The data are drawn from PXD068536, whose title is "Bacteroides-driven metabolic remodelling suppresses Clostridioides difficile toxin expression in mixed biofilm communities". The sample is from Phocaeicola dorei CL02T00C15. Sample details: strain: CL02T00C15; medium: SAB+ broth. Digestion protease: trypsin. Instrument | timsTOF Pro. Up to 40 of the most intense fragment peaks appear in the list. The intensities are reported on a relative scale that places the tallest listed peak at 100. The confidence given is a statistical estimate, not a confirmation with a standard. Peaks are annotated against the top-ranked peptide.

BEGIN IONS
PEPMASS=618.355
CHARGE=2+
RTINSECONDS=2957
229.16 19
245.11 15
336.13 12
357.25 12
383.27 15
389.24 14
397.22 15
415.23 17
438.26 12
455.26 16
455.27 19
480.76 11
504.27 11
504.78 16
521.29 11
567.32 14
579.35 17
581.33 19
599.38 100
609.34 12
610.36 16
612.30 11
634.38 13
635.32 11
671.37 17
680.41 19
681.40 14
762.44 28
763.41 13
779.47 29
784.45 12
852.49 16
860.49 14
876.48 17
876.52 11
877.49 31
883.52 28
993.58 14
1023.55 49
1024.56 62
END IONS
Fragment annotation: y(3) at 389.24, y(5) at 599.38, y(6) at 762.44, y(7) at 876.48, y(8) at 1023.55, y(8) iso1 at 1024.56
Call: LVFNYPILEK
ID confidence: secure, 99%
Monoisotopic mass: 1234.6962 Da
Matched intensity: 34%
Measured neutral mass: 1234.695 Da